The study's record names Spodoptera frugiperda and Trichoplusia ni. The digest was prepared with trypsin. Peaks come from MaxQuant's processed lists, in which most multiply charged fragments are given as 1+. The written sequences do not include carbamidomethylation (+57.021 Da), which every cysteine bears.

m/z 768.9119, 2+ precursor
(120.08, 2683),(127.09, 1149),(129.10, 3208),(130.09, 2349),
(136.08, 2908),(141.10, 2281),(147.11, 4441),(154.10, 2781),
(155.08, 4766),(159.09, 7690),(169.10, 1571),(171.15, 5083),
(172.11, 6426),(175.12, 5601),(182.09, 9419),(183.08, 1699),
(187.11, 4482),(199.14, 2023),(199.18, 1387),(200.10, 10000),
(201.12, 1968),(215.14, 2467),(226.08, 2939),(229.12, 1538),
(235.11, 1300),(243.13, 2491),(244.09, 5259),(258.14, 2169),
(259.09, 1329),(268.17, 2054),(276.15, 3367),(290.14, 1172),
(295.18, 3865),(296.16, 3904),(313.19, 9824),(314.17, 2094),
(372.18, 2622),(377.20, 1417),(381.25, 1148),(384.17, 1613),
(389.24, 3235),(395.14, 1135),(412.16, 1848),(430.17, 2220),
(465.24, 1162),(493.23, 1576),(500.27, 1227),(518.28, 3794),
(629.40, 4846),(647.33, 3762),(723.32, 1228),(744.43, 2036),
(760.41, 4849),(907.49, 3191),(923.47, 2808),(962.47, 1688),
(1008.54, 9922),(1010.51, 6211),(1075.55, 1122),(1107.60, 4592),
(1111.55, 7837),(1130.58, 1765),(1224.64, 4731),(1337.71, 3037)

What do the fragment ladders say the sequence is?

The precursor ion (m/z 768.9119, charge 2+) has a neutral mass of 1535.809 Da.

For the y series, read from the C-terminus and start from water plus a proton (19.018):
y1 147.11: +128.09 = K
y2 276.15: +129.04 = E
y3 389.24: +113.09 = L/I
y4 518.28: +129.04 = E
y5 647.33: +129.05 = E
y6 760.41: +113.08 = L/I
y7 923.47: +163.06 = Y
y8 1010.51: +87.04 = S
y9 1111.55: +101.04 = T
y10 1224.64: +113.09 = L/I
Remaining mass between the last y ion and MH+: 312.18 = residues not identified by this step

b series, read from the N-terminus, beginning at a proton (1.007):
b2 200.10: +199.09 = perhaps A + Q (order unknown)
b3 313.19: +113.09 = L/I

These singly charged ions give only part of the sequence: {199.09}LLTSYLEELEK. Mass does not tell L from I, so L stands for either.

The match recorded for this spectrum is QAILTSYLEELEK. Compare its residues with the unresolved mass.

199.09 = QA (calculated 199.096)
Total: 1535.808 Da calculated, 1535.809 Da from the precursor.

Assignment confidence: 99%
Annotated peaks:
m/z 200.10: b2
m/z 313.19: b3
m/z 182.09: b2-18
m/z 1111.55: y9
m/z 172.11: a2
m/z 1010.51: y8
m/z 760.41: y6
m/z 1224.64: y10
m/z 147.11: y1
m/z 296.16: b3-17
m/z 295.18: b3-18
m/z 518.28: y4
m/z 647.33: y5
m/z 276.15: y2
m/z 389.24: y3
m/z 129.10: y1-18
m/z 136.08: imm. Y
m/z 923.47: y7
m/z 372.18: internal LEE
m/z 243.13: internal LE
m/z 215.14: internal LT
m/z 130.09: y1-17
m/z 1130.58: b10-18
m/z 183.08: b2-17
m/z 493.23: internal SYLE
m/z 259.09: internal EE
m/z 500.27: y4-18
m/z 465.24: internal LTSY